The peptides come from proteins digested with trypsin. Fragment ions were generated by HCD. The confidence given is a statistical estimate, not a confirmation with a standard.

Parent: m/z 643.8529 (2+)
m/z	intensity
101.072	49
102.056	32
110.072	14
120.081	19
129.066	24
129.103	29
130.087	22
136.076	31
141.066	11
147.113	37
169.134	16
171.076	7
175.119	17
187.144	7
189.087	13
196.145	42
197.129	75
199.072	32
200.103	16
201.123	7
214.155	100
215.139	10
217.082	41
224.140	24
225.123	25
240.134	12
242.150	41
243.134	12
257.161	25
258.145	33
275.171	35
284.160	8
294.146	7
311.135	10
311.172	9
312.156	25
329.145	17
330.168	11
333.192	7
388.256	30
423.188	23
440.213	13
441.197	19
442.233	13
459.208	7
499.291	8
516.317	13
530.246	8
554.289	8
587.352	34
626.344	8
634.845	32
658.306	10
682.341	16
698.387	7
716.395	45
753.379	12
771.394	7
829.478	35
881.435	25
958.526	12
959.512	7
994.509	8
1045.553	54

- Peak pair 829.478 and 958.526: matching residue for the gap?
  The spacing of 129.048 matches glutamate (E), whose residue mass is 129.043.

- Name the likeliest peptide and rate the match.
  * QLSELEAQIQK (confident, 99%)

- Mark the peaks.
  214.16 (a2) | 1045.55 (y9) | 101.07 (a1) | 716.40 (y6) | 217.08 (internal SE) | 242.15 (b2) | 147.11 (y1) | 275.17 (y2) | 829.48 (y7) | 587.35 (y5) | 258.15 (y2-NH3) | 634.85 (precursor-H2O(2+)) | 102.06 (imm E) | 199.07 (internal SE-H2O) | 388.26 (y3) | 129.10 (y1-H2O) | 312.16 (b3-NH3) | 225.12 (b2-NH3) | 881.44 (b8-H2O) | 257.16 (y2-H2O) | 224.14 (b2-H2O) | 130.09 (y1-NH3) | 441.20 (b4-NH3) | 329.15 (internal EAQ) | 682.34 (b6-H2O) | 200.10 (internal AQ) | 189.09 (internal SE-CO) | 516.32 (y4) | 440.21 (b4-H2O) | 442.23 (internal LEAQ) | 958.53 (y8) | 243.13 (internal EL) | 753.38 (b7-H2O) | 330.17 (internal LSE) | 215.14 (internal EL-CO) | 311.14 (internal EAQ-H2O) | 311.17 (b3-H2O) | 499.29 (y4-NH3) | 554.29 (b5-NH3) | 459.21 (internal SELE) | 698.39 (y6-H2O) | 771.39 (b7) | 201.12 (internal LS)